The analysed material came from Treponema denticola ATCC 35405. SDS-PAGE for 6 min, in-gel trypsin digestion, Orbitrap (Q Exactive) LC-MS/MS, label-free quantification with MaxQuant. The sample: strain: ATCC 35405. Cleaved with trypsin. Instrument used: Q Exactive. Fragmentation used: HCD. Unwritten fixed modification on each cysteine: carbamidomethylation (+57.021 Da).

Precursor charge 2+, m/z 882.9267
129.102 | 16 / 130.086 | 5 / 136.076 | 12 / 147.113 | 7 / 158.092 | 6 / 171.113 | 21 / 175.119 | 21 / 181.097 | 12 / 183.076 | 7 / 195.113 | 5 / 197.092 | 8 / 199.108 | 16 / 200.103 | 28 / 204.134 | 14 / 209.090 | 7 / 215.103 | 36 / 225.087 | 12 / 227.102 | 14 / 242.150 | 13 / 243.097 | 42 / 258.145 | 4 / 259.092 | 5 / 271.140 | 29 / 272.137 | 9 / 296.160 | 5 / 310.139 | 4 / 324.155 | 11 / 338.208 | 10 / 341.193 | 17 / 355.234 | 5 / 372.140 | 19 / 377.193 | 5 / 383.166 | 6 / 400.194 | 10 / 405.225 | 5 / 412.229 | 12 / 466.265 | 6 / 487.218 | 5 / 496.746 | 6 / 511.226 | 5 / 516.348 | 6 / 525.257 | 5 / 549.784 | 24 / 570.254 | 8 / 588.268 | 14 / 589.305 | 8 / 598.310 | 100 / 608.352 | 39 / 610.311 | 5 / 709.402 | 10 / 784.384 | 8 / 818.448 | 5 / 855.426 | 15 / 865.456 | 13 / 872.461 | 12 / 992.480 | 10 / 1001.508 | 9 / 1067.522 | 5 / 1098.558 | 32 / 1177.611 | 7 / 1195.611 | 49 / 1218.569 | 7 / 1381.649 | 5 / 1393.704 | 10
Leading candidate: (ac)-AEEPTPPEYTPVAHGK
P(correct): 0.80
Close rivals: none
Fragment matches: 129.102 -> y1-H2O+ | 130.086 -> y1-NH3+ | 136.076 -> immonium Y | 147.113 -> y1+ | 171.113 -> internal VA | 181.097 -> internal PT-H2O | 195.113 -> internal PP | 199.108 -> internal PT | 204.134 -> y2+ | 215.103 -> a2+ | 225.087 -> b2-H2O+ | 227.102 -> internal EP | 243.097 -> b2+ | 259.092 -> internal EE | 296.160 -> internal PTP | 324.155 -> internal PPE | 341.193 -> y3+ | 372.140 -> b3+ | 405.225 -> internal PVAH | 412.229 -> y4+ | 487.218 -> internal PPEY | 549.784 -> y10++ | 588.268 -> internal PPEYT | 589.305 -> y11-H2O++ | 598.310 -> y11++ | 608.352 -> y6+ | 709.402 -> y7+ | 872.461 -> y8+ | 1001.508 -> y9+ | 1098.558 -> y10+ | 1177.611 -> y11-H2O+ | 1195.611 -> y11+ | 1393.704 -> y13+